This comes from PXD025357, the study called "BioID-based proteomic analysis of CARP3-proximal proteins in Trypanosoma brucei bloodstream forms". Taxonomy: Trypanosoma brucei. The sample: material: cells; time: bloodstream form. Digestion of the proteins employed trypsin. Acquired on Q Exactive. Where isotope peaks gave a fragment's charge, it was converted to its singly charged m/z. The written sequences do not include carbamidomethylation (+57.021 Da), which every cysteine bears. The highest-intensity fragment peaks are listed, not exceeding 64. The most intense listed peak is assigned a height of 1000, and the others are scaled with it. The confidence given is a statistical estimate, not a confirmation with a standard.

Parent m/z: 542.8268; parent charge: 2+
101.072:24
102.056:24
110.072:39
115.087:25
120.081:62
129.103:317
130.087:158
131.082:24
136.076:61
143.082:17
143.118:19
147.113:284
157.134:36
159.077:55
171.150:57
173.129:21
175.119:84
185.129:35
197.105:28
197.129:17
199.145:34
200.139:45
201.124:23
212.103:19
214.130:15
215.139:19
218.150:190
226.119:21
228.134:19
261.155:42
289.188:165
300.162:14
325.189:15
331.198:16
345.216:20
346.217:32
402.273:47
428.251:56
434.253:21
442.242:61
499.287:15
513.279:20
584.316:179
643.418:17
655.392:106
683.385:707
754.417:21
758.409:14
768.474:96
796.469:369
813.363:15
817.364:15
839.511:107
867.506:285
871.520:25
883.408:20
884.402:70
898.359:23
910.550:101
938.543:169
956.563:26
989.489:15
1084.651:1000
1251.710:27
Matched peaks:
mz,ion
115.087,int. AA-CO
129.103,y1-H2O
130.087,y1-NH3
143.082,int. AA
147.113,y1
157.134,int. IA-CO
185.129,int. IA
197.105,b2-NH3
200.139,y2-H2O
201.124,y2-NH3
214.130,b2
218.150,y2
289.188,y3
402.273,y4
434.253,b9^2
442.242,b4
513.279,b5
584.316,b6
643.418,y7
655.392,a7
683.385,b7
768.474,a8
796.469,b8
839.511,a9
867.506,b9
871.520,y9
910.550,a10
938.543,b10
1084.651,prec
Top candidate: GRLDAAVIAAK 0.99
Modified residues: none
Theoretical neutral mass: 1083.6400 Da
Share of listed intensity explained: 82%
Bonds covered: 8 of 10
Residues whose order the peaks leave open: G1-R2, L3-D4